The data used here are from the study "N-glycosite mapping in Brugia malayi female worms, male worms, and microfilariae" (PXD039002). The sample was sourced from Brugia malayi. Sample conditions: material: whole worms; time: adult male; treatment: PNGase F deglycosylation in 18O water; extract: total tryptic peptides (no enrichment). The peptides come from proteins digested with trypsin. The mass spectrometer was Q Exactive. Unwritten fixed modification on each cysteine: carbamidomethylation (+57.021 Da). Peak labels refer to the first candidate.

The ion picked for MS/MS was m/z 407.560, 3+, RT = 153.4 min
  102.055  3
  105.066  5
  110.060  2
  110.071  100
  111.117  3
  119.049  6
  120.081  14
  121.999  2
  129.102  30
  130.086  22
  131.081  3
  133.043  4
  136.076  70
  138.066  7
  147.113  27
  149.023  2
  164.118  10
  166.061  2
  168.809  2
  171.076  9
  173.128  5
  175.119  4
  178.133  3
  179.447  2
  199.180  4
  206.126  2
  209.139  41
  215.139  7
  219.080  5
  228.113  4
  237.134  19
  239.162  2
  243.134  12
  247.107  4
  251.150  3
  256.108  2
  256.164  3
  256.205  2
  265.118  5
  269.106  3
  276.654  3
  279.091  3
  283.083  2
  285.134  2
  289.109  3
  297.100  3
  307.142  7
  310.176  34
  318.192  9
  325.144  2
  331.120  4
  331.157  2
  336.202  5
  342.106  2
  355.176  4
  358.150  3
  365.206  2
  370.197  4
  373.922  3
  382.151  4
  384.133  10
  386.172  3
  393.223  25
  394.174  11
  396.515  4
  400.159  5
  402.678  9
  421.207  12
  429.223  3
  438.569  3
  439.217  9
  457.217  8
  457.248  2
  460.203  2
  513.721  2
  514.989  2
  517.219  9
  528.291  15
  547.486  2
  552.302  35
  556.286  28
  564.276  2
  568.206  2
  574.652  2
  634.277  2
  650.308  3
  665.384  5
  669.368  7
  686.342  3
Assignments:
ion	m/z
immonium E	102.055
immonium H	110.071
y1-H2O	129.102
y1-NH3	130.086
immonium Y	136.076
y1	147.113
a2	209.139
int(LE-CO)	215.139
b2	237.134
int(LE)	243.134
int(VVG)	256.164
y4++	276.654
y2	310.176
b3-H2O	318.192
b3	336.202
b4	393.223
y3-H2O	421.207
y3	439.217
a5	528.291
y4	552.302
b5	556.286
y5	665.384
b6	669.368
Possible peptides: {"HVVGYILEYK": "very strong"}
Formula: C59H89N13O15
Monoisotopic mass: 1219.6601 Da
Intensity explained: 67%
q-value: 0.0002
Protein: Fibronectin type III domain containing protein (Bm4801, A0A4E9F3V9)
Neutral mass: 1219.658 Da